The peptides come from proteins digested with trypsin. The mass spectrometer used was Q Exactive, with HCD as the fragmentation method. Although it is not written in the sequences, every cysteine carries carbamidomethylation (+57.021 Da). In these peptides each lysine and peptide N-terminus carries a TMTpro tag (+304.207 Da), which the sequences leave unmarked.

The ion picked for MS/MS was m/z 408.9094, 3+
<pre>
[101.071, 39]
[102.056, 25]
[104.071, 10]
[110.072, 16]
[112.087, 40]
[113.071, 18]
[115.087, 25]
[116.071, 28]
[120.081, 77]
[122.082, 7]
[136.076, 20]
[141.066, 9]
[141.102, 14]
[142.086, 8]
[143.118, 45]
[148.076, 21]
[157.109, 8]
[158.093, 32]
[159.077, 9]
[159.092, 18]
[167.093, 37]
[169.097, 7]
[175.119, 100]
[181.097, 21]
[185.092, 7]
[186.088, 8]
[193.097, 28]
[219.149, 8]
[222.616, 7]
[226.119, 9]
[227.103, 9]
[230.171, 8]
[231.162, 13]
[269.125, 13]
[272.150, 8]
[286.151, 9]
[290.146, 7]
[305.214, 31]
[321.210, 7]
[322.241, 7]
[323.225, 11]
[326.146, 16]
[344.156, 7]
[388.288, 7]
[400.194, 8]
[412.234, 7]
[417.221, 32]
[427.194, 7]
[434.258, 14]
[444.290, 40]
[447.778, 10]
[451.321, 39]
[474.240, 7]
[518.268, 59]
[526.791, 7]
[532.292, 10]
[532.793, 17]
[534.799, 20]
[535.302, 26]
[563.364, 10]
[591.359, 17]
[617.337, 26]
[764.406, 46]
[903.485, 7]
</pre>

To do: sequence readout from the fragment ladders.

Precursor at m/z 408.9094 and 3+, hence neutral mass 1223.706 Da.

The y ladder begins at 19.018 (water plus a proton) and is read from the C-terminus:
y1 175.119: +156.101 = R
y 417.221: +242.102 = tentatively N + Q, order unknown
y 518.268: +101.047 = T
y 617.337: +99.069 = V
y 764.406: +147.069 = F
Last y ion to MH+: 460.31 = R with the terminal +304.21

That gives RFVT<242.102>R; these steps do not settle the rest.

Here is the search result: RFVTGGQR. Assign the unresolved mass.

GGQ accounts for the 242.102 gap (calc. 242.102).
Calculated mass 1223.706 Da; observed 1223.706 Da.

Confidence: secure, 99%
Marked peaks:
101.071 imm(Q)
112.087 imm(R-NH3)
120.081 imm(F)
157.109 y1-H2O
158.093 y1-NH3
175.119 y1
231.162 b1++
286.151 y2-NH3
305.214 tag ion
344.156 int(TGGQ)
400.194 y4-NH3
417.221 y4
518.268 y5
591.359 b2-NH3
617.337 y6
764.406 y7